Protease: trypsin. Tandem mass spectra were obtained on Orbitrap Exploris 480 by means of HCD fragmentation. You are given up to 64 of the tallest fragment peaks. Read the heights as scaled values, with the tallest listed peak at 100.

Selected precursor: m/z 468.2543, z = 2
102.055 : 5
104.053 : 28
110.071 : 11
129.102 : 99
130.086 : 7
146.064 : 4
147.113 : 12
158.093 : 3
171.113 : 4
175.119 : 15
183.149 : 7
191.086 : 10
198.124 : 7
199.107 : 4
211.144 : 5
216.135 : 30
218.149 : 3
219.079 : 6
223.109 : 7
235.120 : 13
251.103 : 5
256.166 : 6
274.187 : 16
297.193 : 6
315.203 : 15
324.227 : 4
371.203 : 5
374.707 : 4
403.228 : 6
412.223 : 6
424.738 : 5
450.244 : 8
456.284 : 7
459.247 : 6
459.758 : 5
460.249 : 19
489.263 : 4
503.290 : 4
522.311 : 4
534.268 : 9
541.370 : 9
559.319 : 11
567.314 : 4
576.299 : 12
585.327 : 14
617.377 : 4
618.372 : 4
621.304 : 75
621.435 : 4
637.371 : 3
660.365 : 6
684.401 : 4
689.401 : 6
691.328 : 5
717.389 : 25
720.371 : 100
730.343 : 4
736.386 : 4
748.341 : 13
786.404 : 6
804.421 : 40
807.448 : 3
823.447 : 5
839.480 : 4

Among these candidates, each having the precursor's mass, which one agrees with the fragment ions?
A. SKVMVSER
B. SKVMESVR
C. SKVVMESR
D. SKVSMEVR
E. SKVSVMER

Candidate D. Per candidate, the matched b and y ions number 6 for A, 7 for B, 6 for C, 9 for D and 7 for E.

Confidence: confident
Annotation:
y1: 175.119
y2: 274.187
y3: 403.228
y4: 534.268
y5: 621.304
y6: 720.371
y7 2+: 424.738
b2: 216.135
b3: 315.203
y1-NH3: 158.093
b2-H2O: 198.124
b2-NH3: 199.107
b3-H2O: 297.193
precursor-H2O 2+: 459.247
imm E: 102.055
imm M: 104.053
Probably co-isolated: MSGTVGVER [z=2] - b2 219.079, y4 460.249, y5 559.319, y6 660.365, y7 717.389, y8 804.421